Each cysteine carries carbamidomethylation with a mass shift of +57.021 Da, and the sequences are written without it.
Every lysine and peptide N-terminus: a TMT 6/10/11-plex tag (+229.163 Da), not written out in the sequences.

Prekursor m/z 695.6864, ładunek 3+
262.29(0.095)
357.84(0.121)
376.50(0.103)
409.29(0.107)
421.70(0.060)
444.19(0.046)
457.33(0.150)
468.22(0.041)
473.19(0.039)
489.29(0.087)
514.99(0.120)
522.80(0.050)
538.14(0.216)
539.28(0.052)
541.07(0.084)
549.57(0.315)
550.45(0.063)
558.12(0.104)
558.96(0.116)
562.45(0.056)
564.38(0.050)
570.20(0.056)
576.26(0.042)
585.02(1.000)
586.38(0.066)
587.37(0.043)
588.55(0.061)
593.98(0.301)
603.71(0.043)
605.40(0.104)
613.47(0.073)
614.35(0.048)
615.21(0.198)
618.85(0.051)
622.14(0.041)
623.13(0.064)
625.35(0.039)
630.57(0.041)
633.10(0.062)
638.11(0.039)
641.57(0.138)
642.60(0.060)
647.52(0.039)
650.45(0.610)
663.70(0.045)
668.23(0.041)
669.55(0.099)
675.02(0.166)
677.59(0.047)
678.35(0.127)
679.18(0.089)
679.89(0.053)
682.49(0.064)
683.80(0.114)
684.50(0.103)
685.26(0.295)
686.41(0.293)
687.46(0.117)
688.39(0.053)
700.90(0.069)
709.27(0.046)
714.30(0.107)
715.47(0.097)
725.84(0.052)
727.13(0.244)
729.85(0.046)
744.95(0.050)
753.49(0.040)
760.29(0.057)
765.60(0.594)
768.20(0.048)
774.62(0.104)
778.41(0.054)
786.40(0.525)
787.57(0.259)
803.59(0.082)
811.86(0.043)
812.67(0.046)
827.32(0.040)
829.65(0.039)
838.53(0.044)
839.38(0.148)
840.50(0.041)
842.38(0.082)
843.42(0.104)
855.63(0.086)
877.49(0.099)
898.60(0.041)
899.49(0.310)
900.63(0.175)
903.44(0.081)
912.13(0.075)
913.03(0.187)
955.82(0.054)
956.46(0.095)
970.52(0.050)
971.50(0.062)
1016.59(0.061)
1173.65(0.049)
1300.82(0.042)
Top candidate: DVGNVQADSAITFEFSR (0.99)
PTMs: only the fixed ones; Elemental formula: C88[13C]4H142N23[15N]O31; Theoretical neutral mass: 2084.0377 Da; Intensity explained: 56%; Bond coverage: 14 of 16; Precursor neutral mass: 2084.037 Da; Stretches of unproven order: D1-V2, G3-N4
Labelled peaks:
262.29 → y2
357.84 → b5 2+
409.29 → y3
444.19 → b2
457.33 → b7 2+
473.19 → a3
514.99 → b8 2+
538.14 → y4
539.28 → y4 iso1
549.57 → b9-H2O 2+
558.12 → b9 2+
585.02 → b10-H2O 2+
593.98 → b10 2+
615.21 → b4
650.45 → b11 2+
668.23 → y5-NH3
685.26 → y5
700.90 → b12 2+
714.30 → b5
765.60 → b13-H2O 2+
774.62 → b13 2+
786.40 → y6
787.57 → y6 iso1
839.38 → b14 2+
842.38 → b6
899.49 → y7
900.63 → y7 iso1
903.44 → b15-H2O 2+
956.46 → b16 2+
970.52 → y8

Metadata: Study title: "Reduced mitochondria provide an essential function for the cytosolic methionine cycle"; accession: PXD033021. Sample: Paratrimastix pyriformis. Cleavage enzyme: trypsin. The peptide ions were fragmented by CID; the mass spectrometer was Orbitrap Fusion. The fragment scans are low resolution (about ±0.5 m/z).